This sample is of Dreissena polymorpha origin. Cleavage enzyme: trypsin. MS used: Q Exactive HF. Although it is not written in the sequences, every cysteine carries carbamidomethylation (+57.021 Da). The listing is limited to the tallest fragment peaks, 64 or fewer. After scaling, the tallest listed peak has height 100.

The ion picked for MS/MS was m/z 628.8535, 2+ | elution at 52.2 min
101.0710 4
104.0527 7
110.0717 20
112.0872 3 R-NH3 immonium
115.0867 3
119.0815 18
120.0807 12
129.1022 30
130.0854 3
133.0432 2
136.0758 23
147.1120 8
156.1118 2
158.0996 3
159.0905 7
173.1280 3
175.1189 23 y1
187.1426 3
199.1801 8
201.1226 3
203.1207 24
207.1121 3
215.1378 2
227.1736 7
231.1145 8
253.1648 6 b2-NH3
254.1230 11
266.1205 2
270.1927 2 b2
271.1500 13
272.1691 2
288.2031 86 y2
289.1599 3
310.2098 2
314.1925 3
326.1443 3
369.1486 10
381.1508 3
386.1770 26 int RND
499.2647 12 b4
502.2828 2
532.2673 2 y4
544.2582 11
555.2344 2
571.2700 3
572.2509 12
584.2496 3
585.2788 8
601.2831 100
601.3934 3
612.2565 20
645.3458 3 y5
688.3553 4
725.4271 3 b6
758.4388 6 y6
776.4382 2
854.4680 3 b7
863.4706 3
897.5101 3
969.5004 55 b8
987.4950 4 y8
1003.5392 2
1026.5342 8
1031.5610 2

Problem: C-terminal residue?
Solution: The residue is arginine (R).

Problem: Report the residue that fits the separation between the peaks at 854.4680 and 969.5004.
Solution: The spacing of 115.0324 matches aspartate (D), whose residue mass is 115.0269.

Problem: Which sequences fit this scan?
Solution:
* IRNDIIEDLR (85%)
* IRNDLIEDLR (15%)
The I/L forms fit the peaks equally well.

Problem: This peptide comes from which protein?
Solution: Fibrinogen C-terminal domain-containing protein (DPMN_145830, A0A9D4IXW7), residues 15 to 24 (other genes whose proteins hold it: 2).

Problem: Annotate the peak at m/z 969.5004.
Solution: Ion b8 is the peak at m/z 969.5004: the first 8 residues (IRNDIIED), charge 1+.

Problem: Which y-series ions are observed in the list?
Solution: y1, y2, y4, y5, y6 and y8.